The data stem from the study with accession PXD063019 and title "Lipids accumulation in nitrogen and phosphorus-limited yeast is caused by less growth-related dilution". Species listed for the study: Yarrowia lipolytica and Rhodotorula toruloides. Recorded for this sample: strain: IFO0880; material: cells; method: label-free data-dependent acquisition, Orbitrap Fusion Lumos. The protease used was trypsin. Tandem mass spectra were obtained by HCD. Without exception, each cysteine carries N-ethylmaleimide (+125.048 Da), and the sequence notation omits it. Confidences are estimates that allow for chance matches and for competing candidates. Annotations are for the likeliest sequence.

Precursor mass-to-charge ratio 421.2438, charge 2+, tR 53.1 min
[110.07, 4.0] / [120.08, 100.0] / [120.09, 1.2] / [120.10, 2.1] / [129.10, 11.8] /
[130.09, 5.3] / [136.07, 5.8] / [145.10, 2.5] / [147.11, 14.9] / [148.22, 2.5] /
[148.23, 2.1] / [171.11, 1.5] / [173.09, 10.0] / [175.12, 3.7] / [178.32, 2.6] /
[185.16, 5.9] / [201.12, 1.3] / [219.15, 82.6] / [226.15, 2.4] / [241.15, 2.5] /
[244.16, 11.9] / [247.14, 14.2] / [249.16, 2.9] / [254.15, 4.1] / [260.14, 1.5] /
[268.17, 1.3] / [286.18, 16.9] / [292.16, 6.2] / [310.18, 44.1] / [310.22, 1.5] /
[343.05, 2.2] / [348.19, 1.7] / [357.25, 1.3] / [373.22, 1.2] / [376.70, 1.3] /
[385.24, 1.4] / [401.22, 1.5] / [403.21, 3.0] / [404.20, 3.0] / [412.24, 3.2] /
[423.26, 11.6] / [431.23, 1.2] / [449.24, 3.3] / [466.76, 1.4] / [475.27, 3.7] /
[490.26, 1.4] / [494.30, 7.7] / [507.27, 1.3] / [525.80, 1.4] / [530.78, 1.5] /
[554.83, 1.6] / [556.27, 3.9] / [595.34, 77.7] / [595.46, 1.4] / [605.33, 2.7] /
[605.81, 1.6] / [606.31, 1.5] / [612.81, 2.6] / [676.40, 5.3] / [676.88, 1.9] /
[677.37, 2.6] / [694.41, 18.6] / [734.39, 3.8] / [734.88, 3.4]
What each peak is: 147.11 -> y1 | 310.18 -> y2 | 423.26 -> y3 | 494.30 -> y4 | 595.34 -> y5 | 694.41 -> y6 | 247.14 -> b2 | 348.19 -> b3 | 129.10 -> y1-18 | 130.09 -> y1-17 | 292.16 -> y2-18 | 676.40 -> y6-18 | 401.22 -> b4-18 | 219.15 -> a2 | 412.24 -> p-18^2 | 145.10 -> int. TA-28 | 173.09 -> int. TA | 201.12 -> int. VT | 268.17 -> int. TAI-18 | 286.18 -> int. TAI | 385.24 -> int. VTAI | 449.24 -> int. TAIY | 120.08 -> imm(F) | 136.07 -> imm(Y)
Sequence: FVTAIYK (prob. 99%)
Molecular formula: C42H64N8O10; Theoretical neutral mass: 840.4745 Da; Bond coverage: 6 of 6; Observed mass: 840.473 Da; Specificity: one end was not made by the enzyme; Residues the ladder does not order: none